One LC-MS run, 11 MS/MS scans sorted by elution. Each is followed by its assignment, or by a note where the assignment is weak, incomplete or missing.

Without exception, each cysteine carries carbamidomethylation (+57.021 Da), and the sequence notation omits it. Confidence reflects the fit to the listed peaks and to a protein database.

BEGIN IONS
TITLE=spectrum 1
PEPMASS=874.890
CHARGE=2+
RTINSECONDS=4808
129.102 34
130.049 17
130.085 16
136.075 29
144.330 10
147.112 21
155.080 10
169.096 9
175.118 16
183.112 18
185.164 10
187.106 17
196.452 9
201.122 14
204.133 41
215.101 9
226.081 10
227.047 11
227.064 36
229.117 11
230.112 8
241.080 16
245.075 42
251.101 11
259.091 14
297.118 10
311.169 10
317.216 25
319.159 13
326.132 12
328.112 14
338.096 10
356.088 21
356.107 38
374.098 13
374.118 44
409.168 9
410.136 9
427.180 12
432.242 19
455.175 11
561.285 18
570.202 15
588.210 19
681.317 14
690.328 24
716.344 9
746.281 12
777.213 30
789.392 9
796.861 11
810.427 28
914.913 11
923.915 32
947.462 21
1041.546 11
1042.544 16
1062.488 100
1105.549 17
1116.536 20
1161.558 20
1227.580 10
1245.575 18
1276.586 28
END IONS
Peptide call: no peptide assigned

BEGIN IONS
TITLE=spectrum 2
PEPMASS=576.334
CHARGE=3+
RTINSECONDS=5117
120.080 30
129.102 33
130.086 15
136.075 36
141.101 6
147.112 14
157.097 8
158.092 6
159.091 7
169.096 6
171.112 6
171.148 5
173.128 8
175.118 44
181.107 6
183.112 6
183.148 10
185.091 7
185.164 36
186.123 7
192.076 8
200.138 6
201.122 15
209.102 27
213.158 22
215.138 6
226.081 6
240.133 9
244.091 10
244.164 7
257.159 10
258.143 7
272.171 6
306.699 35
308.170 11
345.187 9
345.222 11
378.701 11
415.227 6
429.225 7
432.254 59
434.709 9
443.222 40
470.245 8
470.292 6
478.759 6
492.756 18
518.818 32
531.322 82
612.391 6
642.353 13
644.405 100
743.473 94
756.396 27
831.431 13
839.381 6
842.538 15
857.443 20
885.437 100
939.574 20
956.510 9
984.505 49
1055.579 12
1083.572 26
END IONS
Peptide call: none found

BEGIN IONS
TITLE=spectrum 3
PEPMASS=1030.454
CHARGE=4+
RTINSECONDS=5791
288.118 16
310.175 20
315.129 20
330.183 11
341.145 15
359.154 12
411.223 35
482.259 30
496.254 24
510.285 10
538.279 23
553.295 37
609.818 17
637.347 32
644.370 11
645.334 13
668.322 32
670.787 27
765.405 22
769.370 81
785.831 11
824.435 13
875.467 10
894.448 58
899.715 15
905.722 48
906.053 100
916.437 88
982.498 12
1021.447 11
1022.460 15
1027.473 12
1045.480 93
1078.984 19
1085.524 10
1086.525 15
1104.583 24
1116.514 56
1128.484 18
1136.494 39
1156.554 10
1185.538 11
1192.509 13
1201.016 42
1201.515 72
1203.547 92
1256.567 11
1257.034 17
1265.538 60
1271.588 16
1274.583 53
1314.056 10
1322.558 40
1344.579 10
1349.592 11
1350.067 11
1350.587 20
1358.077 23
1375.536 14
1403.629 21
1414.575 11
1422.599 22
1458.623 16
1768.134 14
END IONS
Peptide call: unassigned

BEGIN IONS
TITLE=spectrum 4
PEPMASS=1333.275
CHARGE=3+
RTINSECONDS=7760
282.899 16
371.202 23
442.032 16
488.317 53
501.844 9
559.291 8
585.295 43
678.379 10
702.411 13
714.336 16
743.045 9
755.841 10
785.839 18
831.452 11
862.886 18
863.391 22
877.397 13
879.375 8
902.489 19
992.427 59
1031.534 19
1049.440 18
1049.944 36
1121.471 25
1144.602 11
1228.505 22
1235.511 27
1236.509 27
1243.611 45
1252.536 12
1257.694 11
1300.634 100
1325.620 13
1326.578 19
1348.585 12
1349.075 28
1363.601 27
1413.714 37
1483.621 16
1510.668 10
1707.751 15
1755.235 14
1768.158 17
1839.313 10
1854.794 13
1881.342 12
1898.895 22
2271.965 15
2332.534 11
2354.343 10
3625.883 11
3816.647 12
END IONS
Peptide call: no peptide assigned

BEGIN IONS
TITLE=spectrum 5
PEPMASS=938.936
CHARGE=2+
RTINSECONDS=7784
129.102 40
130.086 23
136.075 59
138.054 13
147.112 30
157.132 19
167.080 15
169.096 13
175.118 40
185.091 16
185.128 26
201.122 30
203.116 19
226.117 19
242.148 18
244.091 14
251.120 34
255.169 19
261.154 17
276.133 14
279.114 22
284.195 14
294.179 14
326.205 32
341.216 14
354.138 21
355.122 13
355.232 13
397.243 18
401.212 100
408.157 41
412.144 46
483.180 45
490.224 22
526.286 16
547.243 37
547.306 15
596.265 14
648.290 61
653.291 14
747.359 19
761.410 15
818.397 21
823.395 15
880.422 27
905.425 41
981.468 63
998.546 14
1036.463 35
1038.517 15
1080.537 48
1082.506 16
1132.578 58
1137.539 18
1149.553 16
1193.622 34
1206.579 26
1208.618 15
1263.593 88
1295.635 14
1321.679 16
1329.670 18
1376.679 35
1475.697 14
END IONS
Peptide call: no peptide assigned

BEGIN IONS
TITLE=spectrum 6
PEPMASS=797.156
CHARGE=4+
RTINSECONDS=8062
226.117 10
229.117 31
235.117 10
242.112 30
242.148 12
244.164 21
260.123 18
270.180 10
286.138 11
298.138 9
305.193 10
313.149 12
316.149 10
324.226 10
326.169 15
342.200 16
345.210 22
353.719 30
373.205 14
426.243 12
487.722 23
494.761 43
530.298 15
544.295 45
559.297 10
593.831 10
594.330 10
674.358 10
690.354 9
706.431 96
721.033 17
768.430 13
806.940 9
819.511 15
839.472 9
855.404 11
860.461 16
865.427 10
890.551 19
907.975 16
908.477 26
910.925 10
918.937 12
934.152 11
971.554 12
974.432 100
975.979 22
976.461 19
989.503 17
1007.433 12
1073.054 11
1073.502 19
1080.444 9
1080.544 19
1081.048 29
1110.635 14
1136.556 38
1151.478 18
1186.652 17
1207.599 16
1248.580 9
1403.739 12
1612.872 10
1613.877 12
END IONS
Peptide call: no peptide assigned

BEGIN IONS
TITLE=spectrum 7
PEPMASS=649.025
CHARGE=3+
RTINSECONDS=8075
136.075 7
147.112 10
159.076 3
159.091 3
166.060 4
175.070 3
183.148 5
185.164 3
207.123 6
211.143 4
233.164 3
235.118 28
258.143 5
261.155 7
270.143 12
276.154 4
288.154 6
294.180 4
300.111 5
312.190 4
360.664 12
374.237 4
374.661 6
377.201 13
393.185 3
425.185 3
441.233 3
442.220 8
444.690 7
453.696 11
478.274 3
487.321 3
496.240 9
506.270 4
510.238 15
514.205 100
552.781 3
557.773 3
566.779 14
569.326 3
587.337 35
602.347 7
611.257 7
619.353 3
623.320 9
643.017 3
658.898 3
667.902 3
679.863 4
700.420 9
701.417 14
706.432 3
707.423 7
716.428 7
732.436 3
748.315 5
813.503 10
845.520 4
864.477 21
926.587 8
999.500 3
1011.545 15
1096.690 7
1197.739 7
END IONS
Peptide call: unassigned

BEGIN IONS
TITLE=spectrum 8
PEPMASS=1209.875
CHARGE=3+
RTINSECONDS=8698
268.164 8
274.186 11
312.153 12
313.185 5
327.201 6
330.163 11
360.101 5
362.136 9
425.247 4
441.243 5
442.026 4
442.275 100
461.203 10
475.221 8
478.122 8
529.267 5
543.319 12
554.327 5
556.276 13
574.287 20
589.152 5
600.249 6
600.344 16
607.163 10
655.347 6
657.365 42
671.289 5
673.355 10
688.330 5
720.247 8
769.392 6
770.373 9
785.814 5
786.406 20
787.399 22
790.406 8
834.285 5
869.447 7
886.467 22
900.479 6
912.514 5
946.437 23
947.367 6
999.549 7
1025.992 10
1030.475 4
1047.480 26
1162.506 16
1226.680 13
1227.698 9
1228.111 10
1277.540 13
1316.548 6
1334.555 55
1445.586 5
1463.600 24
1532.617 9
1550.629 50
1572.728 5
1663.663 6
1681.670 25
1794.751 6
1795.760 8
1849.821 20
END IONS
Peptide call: no confident match

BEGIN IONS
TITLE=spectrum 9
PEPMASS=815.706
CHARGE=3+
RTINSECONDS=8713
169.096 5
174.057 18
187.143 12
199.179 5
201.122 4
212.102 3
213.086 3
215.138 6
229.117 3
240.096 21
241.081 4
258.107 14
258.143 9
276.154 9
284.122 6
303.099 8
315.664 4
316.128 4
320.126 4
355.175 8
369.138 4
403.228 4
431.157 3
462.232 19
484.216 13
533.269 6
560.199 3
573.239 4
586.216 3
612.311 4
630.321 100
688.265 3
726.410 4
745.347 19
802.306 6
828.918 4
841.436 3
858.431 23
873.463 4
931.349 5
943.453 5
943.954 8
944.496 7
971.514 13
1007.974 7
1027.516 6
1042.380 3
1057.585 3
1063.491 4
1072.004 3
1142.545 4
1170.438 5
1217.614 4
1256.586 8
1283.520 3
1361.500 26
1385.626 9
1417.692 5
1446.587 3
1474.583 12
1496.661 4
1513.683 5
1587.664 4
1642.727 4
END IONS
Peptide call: unidentified

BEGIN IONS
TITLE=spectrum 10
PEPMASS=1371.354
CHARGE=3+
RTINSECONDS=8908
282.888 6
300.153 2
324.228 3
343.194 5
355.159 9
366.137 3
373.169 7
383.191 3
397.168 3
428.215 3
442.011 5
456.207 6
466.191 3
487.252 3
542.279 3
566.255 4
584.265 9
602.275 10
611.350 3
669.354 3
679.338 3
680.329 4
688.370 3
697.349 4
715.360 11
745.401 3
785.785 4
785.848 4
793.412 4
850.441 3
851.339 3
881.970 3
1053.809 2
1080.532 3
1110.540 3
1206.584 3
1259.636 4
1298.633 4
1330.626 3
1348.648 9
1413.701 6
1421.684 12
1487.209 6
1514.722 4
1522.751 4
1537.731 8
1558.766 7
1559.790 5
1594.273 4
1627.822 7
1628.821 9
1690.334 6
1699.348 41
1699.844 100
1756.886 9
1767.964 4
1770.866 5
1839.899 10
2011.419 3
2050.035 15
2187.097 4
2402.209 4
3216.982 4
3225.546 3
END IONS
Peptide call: none found

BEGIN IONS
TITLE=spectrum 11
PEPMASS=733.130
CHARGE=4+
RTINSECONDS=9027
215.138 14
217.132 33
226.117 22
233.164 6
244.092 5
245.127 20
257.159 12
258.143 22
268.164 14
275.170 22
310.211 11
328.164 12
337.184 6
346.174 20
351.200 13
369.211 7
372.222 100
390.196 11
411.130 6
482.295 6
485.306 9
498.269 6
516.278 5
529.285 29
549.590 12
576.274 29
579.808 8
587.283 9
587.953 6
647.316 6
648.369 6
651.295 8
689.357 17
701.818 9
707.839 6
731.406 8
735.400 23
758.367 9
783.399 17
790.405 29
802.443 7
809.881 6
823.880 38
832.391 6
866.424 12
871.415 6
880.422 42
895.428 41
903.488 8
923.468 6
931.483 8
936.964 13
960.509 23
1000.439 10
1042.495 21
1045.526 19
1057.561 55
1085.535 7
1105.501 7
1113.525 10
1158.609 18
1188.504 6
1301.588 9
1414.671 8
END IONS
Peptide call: none found

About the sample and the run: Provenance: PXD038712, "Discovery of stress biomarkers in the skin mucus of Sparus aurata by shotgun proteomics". The sample was obtained from Sparus aurata. Recorded for this sample: material: skin mucus; treatment: hypoxia. For digestion, trypsin was used. The peptides were measured on Q Exactive.